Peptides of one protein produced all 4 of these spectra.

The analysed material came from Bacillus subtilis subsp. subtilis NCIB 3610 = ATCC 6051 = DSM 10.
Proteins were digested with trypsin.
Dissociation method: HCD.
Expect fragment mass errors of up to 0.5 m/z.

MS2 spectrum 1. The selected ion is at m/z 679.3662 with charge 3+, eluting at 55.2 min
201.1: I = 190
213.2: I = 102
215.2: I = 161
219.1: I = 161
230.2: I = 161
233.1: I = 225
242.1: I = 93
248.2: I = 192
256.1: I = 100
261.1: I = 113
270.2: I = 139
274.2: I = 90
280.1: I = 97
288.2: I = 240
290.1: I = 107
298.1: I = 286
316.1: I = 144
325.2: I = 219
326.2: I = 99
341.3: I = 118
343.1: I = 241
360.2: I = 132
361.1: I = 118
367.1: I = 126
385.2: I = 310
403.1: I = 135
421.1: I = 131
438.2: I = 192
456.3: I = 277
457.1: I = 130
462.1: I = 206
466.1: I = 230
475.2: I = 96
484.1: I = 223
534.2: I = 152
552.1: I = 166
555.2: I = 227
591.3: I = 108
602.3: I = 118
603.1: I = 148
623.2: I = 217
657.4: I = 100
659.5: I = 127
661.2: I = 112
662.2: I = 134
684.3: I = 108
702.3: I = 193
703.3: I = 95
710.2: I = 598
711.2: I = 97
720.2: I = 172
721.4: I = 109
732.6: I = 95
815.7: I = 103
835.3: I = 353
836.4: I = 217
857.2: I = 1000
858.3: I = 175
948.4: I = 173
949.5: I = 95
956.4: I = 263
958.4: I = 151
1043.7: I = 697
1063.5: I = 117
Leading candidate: LTQLVFIGTDLDEETITK (0.99)
Fragment matches: 835.3 (y7), 456.3 (b4), 343.1 (b3), 555.2 (b5), 836.4 (y7 M+1), 462.1 (y4), 702.3 (b6), 438.2 (b4-H2O), 248.2 (y2), 948.4 (y8), 720.2 (y6), 361.1 (y3), 591.3 (y5), 684.3 (b6-H2O), 949.5 (y8 M+1)

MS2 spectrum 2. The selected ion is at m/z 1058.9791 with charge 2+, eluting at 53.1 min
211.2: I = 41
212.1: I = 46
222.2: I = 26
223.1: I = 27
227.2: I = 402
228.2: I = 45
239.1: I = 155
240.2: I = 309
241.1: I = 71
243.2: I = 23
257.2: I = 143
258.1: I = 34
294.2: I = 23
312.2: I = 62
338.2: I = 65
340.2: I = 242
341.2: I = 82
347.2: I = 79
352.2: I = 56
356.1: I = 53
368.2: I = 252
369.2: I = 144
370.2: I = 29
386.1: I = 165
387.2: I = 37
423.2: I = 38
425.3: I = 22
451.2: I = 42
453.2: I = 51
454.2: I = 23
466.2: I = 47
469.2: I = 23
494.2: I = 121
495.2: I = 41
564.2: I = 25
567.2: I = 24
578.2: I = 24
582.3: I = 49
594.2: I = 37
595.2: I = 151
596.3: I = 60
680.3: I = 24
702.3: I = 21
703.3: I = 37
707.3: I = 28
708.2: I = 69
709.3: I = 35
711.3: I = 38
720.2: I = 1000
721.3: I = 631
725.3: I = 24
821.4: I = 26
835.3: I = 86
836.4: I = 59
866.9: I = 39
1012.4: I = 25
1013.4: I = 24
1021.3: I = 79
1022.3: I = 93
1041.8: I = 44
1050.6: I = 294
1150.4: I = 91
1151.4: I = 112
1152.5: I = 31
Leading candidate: QQEPEILEEWDPEFGDR (0.99)
Fragment matches: 720.2 (y6), 240.2 (b2-NH3), 368.2 (b3-H2O), 386.1 (b3), 239.1 (b2-H2O), 595.2 (b5-NH3), 257.2 (b2), 494.2 (y4), 1150.4 (y9), 835.3 (y7), 347.2 (y3), 1021.3 (y8), 708.2 (b6-NH3), 596.3 (b5-NH3 M+1), 836.4 (y7 M+1), 466.2 (b4-NH3), 495.2 (y4 M+1), 387.2 (b3 M+1), 594.2 (b5-H2O), 703.3 (y6-NH3), 709.3 (b6-NH3 M+1), 707.3 (b6-H2O), 821.4 (b7-NH3), 725.3 (b6), 702.3 (y6-H2O)

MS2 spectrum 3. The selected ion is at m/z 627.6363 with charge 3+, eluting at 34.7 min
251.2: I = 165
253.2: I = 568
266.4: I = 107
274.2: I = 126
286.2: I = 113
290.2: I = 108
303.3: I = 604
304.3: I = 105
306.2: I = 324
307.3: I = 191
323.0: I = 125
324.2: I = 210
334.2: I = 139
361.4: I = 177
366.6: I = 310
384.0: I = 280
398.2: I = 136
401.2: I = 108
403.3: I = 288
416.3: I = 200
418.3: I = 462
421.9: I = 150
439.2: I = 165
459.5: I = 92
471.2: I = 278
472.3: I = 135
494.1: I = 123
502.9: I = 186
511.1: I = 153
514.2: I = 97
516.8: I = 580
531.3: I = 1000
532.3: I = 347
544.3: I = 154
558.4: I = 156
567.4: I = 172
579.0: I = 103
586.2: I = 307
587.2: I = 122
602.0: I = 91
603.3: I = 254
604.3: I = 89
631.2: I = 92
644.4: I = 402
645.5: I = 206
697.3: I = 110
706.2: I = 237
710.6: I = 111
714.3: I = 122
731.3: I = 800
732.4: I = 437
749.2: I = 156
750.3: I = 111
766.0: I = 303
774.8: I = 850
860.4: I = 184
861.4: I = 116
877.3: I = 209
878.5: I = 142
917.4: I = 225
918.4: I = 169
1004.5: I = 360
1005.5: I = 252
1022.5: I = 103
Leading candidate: FWHDYQSGESLLDRK (0.99)
Fragment matches: 531.3 (y4), 774.8 (y13 2+), 731.3 (y6), 303.3 (y2), 516.8 (y13 3+), 418.3 (y3), 644.4 (y5), 1004.5 (y9), 532.3 (y4 M+1), 306.2 (a2), 586.2 (b4), 471.2 (b3), 1005.5 (y9 M+1), 917.4 (y8), 877.3 (b6), 645.5 (y5 M+1), 502.9 (y9 2+), 860.4 (y7 or b6-NH3), 918.4 (y8 M+1), 439.2 (b6 2+), 749.2 (b5), 878.5 (b6 M+1), 334.2 (b2), 587.2 (b4 M+1), 401.2 (y3-NH3), 459.5 (y8 2+)

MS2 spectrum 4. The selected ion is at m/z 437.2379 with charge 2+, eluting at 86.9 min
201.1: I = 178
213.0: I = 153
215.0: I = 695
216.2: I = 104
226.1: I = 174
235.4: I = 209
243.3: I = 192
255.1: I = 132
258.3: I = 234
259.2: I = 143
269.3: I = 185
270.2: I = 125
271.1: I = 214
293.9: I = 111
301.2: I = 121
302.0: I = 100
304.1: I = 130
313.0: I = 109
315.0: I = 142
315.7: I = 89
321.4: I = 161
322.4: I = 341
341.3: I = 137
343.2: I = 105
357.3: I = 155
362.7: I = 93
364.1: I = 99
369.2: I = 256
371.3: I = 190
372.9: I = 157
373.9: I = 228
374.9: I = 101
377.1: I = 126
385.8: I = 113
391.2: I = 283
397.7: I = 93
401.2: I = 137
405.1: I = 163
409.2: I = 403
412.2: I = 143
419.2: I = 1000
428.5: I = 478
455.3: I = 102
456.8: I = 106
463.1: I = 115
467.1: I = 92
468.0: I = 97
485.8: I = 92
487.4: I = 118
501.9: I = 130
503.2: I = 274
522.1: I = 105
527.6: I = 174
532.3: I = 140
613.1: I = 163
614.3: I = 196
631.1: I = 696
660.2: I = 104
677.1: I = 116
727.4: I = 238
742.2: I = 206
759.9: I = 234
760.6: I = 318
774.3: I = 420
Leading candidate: LEQEQVK (0.90)
Fragment matches: 631.1 (y5), 215.0 (a2), 428.5 (precursor-H2O 2+), 760.6 (y6), 503.2 (y4), 727.4 (b6), 243.3 (b2 or y4-H2O 2+), 371.3 (b3), 343.2 (a3)

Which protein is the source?
Zinc chaperone YciC (yciC, P94400).

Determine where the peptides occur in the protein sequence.
FWHDYQSGESLLDRK (141-155), LEQEQVK (327-333), QQEPEILEEWDPEFGDR (334-350), LTQLVFIGTDLDEETITK (351-368).

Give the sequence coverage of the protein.
That is 57 of 397 residues, so 14%.